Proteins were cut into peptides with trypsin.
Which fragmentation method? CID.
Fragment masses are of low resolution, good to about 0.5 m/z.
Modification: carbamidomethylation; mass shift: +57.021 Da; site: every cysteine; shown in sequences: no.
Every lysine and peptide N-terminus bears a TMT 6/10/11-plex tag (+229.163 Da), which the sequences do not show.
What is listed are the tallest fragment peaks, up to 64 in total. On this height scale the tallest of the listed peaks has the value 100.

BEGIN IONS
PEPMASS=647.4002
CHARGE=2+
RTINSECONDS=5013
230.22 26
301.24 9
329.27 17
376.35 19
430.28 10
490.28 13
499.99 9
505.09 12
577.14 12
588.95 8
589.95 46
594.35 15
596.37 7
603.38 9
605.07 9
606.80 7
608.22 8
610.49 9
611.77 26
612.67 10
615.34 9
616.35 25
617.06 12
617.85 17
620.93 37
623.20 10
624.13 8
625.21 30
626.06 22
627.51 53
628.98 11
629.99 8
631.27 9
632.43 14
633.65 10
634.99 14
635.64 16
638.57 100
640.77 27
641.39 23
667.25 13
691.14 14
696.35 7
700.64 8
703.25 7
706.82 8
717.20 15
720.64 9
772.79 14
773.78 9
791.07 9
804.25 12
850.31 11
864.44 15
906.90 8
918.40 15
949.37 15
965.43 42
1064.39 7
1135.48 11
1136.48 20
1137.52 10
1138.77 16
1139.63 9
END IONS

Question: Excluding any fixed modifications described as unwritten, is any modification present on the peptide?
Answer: Negative.

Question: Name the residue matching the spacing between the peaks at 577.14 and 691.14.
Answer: Peak-to-peak difference 114.00; matches asparagine (N), residue mass 114.04.

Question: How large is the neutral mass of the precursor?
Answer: Evaluating 2 × (m/z − 1.00728) gives 1292.786 Da.

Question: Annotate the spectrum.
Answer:
  376.35 y1+
  490.28 y2+
  603.38 y3+
  717.20 y4+
  864.44 y5+
  965.43 y6+
  329.27 b1+
  430.28 b2+
  577.14 b3+
  691.14 b4+
  804.25 b5+
  918.40 b6+
  301.24 a1+
  638.57 parent-H2O++

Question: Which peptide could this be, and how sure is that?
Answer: VTFNLNK
Conf.: 98%